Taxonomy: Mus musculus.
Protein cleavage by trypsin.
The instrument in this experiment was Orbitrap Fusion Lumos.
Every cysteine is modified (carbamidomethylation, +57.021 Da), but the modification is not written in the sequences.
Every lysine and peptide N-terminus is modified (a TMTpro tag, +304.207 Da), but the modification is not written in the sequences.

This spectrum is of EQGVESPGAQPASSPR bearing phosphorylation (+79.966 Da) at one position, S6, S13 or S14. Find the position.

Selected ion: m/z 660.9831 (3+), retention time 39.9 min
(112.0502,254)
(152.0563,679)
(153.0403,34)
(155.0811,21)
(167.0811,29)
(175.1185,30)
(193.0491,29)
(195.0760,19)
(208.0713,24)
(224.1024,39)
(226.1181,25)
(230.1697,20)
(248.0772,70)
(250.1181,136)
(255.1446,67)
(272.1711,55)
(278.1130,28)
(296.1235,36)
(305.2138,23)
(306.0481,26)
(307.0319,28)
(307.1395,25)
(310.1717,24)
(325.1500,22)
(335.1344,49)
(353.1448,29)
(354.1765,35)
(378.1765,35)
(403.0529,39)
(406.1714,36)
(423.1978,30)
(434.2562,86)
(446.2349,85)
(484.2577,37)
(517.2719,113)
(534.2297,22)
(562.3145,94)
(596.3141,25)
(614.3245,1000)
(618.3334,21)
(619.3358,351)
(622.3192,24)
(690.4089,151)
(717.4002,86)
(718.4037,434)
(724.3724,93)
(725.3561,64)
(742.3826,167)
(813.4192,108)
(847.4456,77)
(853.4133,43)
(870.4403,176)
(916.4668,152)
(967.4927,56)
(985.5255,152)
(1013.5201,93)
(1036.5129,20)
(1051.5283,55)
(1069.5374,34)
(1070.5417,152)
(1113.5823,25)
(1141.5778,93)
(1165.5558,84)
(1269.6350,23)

Position of the modification: S6. Written out: EQGVES[Phospho]PGAQPASSPR. S6, not S13, is consistent with y6 at 614.3245, y7 at 742.3826 and y9 at 870.4403. Modification at S6 explains y6 at 614.3245, y7 at 742.3826 and y9 at 870.4403; modification at S14 does not.

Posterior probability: 99%
Labelled peaks: y6 614.3245 | b4 718.4037 | b3 619.3358 | y9 870.4403 | y7 742.3826 | b6-H3PO4 916.4668 | b8-H3PO4 1070.5417 | a4 690.4089 | y5 517.2719 | y8 813.4192 | b2 562.3145 | b7-H3PO4 1013.5201 | b9-H3PO4 1141.5778 | y7-H2O 724.3724 | b1 434.2562 | y4 446.2349 | y12-H3PO4 1165.5558 | b5 847.4456 | y2-NH3 255.1446 | y7-NH3 725.3561 | y10 967.4927 | y2 272.1711 | y9-NH3 853.4133 | internal PGAQ 354.1765 | y1 175.1185 | internal QP 226.1181 | y6-H2O 596.3141 | tag ion 305.2138 | b10-H3PO4 1269.6350 | internal PG 155.0811 | y11-H3PO4 1036.5129